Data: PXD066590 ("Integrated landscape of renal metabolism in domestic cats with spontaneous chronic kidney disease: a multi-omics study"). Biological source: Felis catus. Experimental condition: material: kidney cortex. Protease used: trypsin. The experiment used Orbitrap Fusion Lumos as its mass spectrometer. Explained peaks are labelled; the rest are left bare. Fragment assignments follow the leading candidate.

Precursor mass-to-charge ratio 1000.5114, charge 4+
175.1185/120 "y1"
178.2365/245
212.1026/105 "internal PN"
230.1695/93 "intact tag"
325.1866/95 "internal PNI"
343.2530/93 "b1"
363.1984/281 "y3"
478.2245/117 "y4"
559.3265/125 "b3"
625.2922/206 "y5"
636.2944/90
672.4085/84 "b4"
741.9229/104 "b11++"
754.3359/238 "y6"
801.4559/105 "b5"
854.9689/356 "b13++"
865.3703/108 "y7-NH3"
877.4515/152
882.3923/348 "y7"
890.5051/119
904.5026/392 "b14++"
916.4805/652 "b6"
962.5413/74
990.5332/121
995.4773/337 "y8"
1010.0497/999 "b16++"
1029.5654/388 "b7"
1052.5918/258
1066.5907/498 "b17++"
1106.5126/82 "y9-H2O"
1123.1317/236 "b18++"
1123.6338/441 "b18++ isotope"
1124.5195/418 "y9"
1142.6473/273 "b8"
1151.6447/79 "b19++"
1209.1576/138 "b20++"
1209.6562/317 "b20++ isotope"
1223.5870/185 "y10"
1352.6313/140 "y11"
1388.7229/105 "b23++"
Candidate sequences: {"[TMT6plex]-LSELEDLLPSRPEVPNIIGDTEEVELQEFDSTR": 0.99}
Calculated monoisotopic mass: 3998.0211 Da
Intensity explained: 89%
Bonds covered: 25 of 32
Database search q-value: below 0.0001
From protein: DnaJ heat shock protein family (Hsp40) member A2 (DNAJA2, A0ABI7W6J3)
Location: 355-387
Species: Felis catus
Order not shown by the fragments: S2-E3, P9-R11, P12-E13, P15-N16, T21-E22, S31-T32